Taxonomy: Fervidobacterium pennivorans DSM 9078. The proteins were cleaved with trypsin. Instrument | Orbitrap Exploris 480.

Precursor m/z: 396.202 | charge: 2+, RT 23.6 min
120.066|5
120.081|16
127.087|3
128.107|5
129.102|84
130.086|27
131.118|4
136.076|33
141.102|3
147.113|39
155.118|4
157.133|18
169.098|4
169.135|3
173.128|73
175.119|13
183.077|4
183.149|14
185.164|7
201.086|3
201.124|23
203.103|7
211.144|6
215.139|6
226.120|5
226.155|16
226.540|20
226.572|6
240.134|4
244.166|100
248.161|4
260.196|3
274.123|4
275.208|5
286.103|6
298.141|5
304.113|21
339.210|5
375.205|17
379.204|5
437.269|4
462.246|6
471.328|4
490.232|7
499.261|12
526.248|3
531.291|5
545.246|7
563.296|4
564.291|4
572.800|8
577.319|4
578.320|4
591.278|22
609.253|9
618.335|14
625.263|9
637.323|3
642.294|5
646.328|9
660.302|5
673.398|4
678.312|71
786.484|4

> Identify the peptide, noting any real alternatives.
ISTDMPK
Probability correct: 99%

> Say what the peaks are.
y1-18: 129.102
y1-17: 130.086
y1: 147.113
a2: 173.128
b2: 201.124
y2-18: 226.155
y2: 244.166
int. STD-18: 286.103
int. STD: 304.113
y3: 375.205
y4: 490.232
y5: 591.278
y6-18: 660.302
y6: 678.312

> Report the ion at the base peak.
The m/z 244.166 peak is y2, meaning the last 2 residues (PK), charge 1+.